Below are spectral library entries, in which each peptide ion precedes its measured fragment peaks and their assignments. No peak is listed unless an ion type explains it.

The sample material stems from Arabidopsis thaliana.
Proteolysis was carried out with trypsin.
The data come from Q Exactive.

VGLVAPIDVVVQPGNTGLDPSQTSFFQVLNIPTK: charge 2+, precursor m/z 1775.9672
147.11	116	y1
248.16	99	y2
270.18	323	b3
314.17	144	internal DVV
326.17	668	internal PID
327.21	194	y3-H2O
341.22	545	internal QVL
345.21	959	y3
369.25	147	b4
397.21	114	internal APID
412.29	198	a5
413.24	113	internal DVVV
425.24	730	internal PIDV
440.29	329	b5
458.30	226	y4
524.31	990	internal PIDVV
537.34	109	b6
572.34	211	y5
623.38	526	internal PIDVVV
650.42	214	b7
685.43	330	y6
747.45	233	b8-H2O
765.46	460	b8
784.49	142	y7
846.51	177	b9-H2O
864.53	645	b9
912.55	119	y8
963.59	554	b10
1059.62	174	y9
1062.67	300	b11
1190.71	239	b12
1206.69	95	y10
1293.72	109	y11
1394.77	129	y12
1689.88	95	y15-NH3
1706.92	999	y15
1821.94	116	y16
1992.04	101	y18
2344.19	113	y22-NH3
2361.20	521	y22
2472.21	116	y23-NH3
Confidence: secure

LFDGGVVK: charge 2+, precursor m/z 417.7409
120.08	999	immonium F
129.10	306	y1-H2O
130.09	199	y1-NH3
147.11	316	y1
173.06	37	internal DG
214.12	95	internal GGV
228.17	50	y2-H2O
230.08	229	internal DGG
233.17	603	a2
246.18	323	y2
261.16	62	b2
263.10	28	internal FD
313.19	29	internal GGVV
329.15	384	internal DGGV
377.15	69	internal FDGG
402.27	36	y4
459.30	310	y5
556.31	23	y6-H2O
574.32	612	y6
721.39	433	y7
Confidence: secure

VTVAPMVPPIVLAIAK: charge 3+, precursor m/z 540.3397
129.10	87	y1-H2O
130.09	64	y1-NH3
147.11	156	y1
169.10	46	internal AP
173.13	88	a2
183.15	83	internal PI-CO
201.11	83	internal PM-CO
201.12	74	b2
211.15	94	internal PI
218.15	90	y2
229.10	441	internal PM
282.18	194	b3-H2O
308.20	59	internal PPI
310.21	66	internal PIV
328.17	341	internal PMV
331.23	62	y3
371.23	94	b4
399.20	56	internal VAPM
402.27	61	y4
407.27	141	internal VPPI
412.79	298	y8^2+
461.31	999	y9^2+
494.34	249	internal PIVLA
515.36	70	y5
520.35	80	internal PPIVL
581.31	76	b6-H2O
591.39	242	internal PPIVLA
599.32	93	b6
607.42	76	internal PIVLAI
614.43	228	y6
698.39	60	b7
727.51	159	y7
824.56	494	y8
921.62	394	y9
Confidence: secure

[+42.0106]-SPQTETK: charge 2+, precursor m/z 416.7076
129.10	999	y1-H2O
130.05	190	b1
130.09	678	y1-NH3
147.11	931	y1
198.12	172	internal PQ-CO
226.12	584	internal PQ
230.15	93	y2-H2O
231.10	75	internal TE
248.16	849	y2
327.17	92	a3
343.18	77	y6-H2O^2+
343.68	191	y6-NH3^2+
352.19	916	y6^2+
359.20	74	y3-H2O
438.20	91	b4-H2O
456.21	208	b4
478.25	590	y4
588.30	292	y5-H2O
589.29	441	y5-NH3
606.31	480	y5
703.37	327	y6
Confidence: secure